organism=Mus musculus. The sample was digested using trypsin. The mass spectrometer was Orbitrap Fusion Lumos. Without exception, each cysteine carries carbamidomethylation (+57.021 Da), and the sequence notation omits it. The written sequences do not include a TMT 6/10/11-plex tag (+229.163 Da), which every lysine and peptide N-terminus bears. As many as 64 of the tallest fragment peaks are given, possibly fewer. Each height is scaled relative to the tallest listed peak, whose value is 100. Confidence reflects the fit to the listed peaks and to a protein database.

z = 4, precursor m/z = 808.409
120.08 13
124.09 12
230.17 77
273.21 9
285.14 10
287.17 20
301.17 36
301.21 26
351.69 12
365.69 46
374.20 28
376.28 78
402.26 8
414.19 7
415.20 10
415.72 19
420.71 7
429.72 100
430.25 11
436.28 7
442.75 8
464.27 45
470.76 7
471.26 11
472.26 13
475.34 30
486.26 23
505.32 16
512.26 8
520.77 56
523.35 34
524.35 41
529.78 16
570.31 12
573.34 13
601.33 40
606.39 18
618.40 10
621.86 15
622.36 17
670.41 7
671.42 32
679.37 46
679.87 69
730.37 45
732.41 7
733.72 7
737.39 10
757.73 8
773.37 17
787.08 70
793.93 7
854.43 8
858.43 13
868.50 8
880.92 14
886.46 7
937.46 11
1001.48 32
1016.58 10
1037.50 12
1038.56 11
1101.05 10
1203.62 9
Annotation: [(120.08, "Imm-F"), (230.17, "cleaved tag"), (273.21, "a1+"), (301.17, "b3++"), (301.21, "b1+"), (365.69, "b4++"), (376.28, "y1+"), (420.71, "b5-H2O++"), (429.72, "b5++"), (436.28, "a2+"), (464.27, "b2+"), (475.34, "y2+"), (486.26, "b6++"), (520.77, "b7-H2O++"), (529.78, "b7++"), (570.31, "b8-H2O++"), (573.34, "a3+"), (601.33, "b3+"), (606.39, "y3+"), (730.37, "b4+"), (773.37, "y11++"), (858.43, "b5+"), (880.92, "y13++"), (937.46, "y14++"), (1016.58, "y7+"), (1037.50, "y16++")]
ID: AYHEQLSVAEITNACFEPANQMVK with a sodium ion in place of a proton (+21.982 Da); the site is not settled, 90%
Neutral mass: 3229.607 Da